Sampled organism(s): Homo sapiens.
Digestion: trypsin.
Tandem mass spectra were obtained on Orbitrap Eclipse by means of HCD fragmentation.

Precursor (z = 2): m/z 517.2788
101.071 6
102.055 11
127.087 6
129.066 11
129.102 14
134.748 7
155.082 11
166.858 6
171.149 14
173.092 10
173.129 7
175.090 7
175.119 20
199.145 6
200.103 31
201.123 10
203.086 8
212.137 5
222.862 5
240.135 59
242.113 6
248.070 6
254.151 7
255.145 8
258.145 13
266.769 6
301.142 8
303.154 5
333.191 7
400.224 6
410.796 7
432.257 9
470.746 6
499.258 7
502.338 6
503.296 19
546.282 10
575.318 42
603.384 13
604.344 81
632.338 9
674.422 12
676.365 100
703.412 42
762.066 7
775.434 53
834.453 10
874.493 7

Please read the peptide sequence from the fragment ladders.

Precursor m/z 517.2788 at 2+ works out to 1032.543 Da neutral mass.

y series, reading in from the C-terminus, initial value water plus a proton (19.018):
y1 175.119: +156.101 = R
y3 333.191: +158.072 = a gap, perhaps A + S, or G + T
y4 432.257: +99.066 = V
y5 503.296: +71.039 = A
y6 604.344: +101.048 = T
y7 703.412: +99.068 = V
y8 834.453: +131.041 = M
The gap from the last y ion to the whole peptide (MH+) is 199.10, which corresponds to a gap, perhaps A + Q

b ions in order from the N-terminus, measured from a proton (1.007):
b ion 129.066: +128.059 = a gap, perhaps Q, or A + G
b ion 200.103: +71.037 = A

So far the sequence reads (128.059 Da)AMVTAV(158.072 Da)R, with masses in place of the unread parts.

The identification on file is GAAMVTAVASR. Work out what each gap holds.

GA accounts for the 128.059 gap (calc. 128.059).
AS accounts for the 158.072 gap (calc. 158.069).
The whole peptide comes to 1032.539 Da, against 1032.543 measured.

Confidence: 99%
Peak labels: y1 175.12 | y3 333.19 | y4 432.26 | y5 503.30 | y6 604.34 | y7 703.41 | y8 834.45 | b2 129.07 | b3 200.10 | a2 101.07 | int. VAS-H2O 240.14 | int. VAS 258.15